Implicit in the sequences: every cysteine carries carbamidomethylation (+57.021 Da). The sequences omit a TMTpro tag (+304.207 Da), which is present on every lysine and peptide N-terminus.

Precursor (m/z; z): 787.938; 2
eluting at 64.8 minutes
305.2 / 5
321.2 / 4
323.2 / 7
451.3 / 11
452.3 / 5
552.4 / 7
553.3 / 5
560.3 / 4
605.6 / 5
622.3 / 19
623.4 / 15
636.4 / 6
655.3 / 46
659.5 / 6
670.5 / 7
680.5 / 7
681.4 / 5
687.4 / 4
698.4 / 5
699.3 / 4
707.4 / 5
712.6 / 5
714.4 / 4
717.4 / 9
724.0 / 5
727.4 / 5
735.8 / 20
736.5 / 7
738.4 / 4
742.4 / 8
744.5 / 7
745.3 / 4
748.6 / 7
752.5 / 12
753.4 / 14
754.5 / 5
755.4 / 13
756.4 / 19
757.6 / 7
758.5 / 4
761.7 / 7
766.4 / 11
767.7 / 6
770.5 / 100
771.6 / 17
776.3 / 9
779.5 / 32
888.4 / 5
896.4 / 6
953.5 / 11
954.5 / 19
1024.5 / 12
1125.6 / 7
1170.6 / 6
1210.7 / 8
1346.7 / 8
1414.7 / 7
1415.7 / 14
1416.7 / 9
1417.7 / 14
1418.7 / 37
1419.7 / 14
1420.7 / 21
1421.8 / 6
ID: TTDCLQTK
Estimated probability: 0.90
Chemical formula: C54[13C]14H117N13[15N]4O22S; Cleavages seen: 4 of 7; Source protein: Inactive tyrosine-protein kinase PEAK1 (PEAK1, Q9H792); Position in protein: 682-689; Species: Homo sapiens; Order not fixed by the main ion series: T1-D3, C4-L5
Fragment annotation:
451.3	y1
552.4	y2
622.3	b3
680.5	y3
953.5	y5

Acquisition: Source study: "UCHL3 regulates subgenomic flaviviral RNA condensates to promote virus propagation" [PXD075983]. Species of origin: Homo sapiens. Sample conditions: strain: HEK293; material: streptavidin pulldown of cell lysate; extract: biotinylated proteins (BASU proximity labelling, streptavidin enrichment); mixed conditions: ZIKV sfRNA-BoxB or control RNA motif, Zika virus or mock infection. Protein digestion was performed with trypsin. Tandem mass spectra were obtained on Q Exactive HF by means of CID fragmentation. Fragment masses are of low resolution, good to about 0.5 m/z.